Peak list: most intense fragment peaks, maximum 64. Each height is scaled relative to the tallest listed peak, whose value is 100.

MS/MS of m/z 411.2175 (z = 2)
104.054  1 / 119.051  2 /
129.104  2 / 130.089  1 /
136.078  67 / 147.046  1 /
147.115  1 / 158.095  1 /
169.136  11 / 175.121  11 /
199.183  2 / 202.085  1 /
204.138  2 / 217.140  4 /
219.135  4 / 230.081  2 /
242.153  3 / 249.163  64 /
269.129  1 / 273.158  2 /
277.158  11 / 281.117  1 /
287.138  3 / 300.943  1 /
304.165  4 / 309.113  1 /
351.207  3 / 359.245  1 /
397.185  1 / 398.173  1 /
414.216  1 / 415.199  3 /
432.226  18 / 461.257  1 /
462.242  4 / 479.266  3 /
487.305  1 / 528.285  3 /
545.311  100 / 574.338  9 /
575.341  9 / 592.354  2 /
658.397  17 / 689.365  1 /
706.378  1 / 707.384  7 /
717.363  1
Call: NDIQFGK
Estimated probability: 0.90
Alternatives: none in contention
Formula: C36H56N10O12; Calculated monoisotopic mass: 820.4079 Da; Share of listed intensity explained: 8%; Bond coverage: 6 of 6; Stretches of unproven order: none
Peaks accounted for: {"y6": 707.384, "y4-NH3": 462.242, "y3": 351.207, "y4": 479.266, "y2": 204.138, "y1-H2O": 129.104, "b2": 230.081, "y5": 592.354, "y1": 147.115, "y1-NH3": 130.089, "a2": 202.085, "y4-H2O": 461.257, "y6-H2O": 689.365}

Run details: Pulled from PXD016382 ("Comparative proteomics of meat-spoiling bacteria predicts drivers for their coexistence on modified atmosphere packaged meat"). Recorded for this sample: material: bacterial cells; medium: meat simulation medium; time: exponential growth phase. Proteins were cut into peptides with trypsin. Acquisition details: instrument Q Exactive HF-X, fragmentation HCD.